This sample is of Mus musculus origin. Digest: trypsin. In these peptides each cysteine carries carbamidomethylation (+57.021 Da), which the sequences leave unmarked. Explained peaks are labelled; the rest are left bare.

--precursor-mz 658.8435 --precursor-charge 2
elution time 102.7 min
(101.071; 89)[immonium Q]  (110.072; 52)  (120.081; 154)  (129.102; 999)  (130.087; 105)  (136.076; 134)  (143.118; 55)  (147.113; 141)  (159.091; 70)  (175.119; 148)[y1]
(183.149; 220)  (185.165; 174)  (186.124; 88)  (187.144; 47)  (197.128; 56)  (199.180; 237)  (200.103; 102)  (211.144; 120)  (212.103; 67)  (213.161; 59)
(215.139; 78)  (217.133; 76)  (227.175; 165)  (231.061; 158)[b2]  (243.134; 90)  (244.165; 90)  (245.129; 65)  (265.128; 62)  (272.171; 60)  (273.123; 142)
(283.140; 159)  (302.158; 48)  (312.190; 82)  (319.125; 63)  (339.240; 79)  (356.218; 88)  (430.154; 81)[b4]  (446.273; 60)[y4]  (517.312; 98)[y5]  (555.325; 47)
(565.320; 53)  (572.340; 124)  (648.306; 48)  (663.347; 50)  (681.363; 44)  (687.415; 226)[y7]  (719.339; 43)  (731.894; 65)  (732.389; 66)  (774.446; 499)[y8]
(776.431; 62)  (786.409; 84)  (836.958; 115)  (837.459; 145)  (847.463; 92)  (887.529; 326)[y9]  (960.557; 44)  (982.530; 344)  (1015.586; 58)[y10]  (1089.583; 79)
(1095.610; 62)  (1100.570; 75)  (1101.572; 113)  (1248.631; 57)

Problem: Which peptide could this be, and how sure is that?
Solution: DDAQLSGLASALR (confidence 0.99)

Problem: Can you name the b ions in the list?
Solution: b2 and b4.

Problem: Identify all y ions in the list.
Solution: y1, y4, y5, y7, y8, y9 and y10.

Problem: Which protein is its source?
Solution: Cell cycle control protein 50B (Tmem30b, Q8BHG3), residues 129 to 141.

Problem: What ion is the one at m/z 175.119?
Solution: You are looking at y1 at m/z 175.119, which corresponds to the last residue (R), charge 1+.